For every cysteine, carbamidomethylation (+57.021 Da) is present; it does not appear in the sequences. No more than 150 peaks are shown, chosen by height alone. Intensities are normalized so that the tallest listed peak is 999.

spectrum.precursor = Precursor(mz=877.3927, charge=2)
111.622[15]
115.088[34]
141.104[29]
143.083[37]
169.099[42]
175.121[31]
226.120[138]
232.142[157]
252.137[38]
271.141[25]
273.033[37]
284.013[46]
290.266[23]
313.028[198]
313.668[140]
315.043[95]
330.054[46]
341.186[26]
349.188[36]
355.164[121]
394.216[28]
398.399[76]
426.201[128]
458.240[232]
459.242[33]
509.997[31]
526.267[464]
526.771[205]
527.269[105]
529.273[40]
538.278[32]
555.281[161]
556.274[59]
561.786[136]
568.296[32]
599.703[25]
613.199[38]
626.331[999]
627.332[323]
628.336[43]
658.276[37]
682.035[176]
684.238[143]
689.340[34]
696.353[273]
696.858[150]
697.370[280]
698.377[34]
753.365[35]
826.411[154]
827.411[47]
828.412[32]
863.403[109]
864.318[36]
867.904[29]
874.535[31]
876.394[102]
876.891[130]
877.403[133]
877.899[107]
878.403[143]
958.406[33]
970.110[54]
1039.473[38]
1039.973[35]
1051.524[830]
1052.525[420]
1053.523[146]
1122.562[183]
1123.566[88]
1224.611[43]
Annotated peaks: 175.121 (y1+), 232.142 (y2+), 458.240 (y4+), 529.273 (y5+), 626.331 (y6+), 697.370 (y7+), 826.411 (y8+), 1051.524 (y10+), 526.267 (y10++), 1122.562 (y11+), 561.786 (y11++), 696.353 (y14++), 141.104 (PA-CO internal), 169.099 (PA internal), 226.120 (PQ internal), 341.186 (PATA internal), 355.164 (PQE internal), 426.201 (APQE internal), 459.242 (y4+ M+1), 526.771 (y10++ M+1), 527.269 (y10++ M+2), 627.332 (y6+ M+1), 628.336 (y6+ M+2), 696.858 (y14++ M+1), 698.377 (y7+ M+1), 827.411 (y8+ M+1), 828.412 (y8+ M+2), 1052.525 (y10+ M+1), 1053.523 (y10+ M+2), 1123.566 (y11+ M+1)
Putative peptide: [Acetyl]-CCPATAPQEAPAPEGR
Certainty: 0.99
Modified residues: acetylation on the N-terminus | Mass error: +8.5 ppm | Share of listed intensity explained: 69% | Source protein: Zinc finger protein 428 (ZNF428, Q96B54) | Location: 114-129 | Residues whose order the peaks leave open: C1-C2, P3-T5, P7-Q8, P13-E14

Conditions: Species: Homo sapiens. Fragmentation method: HCD.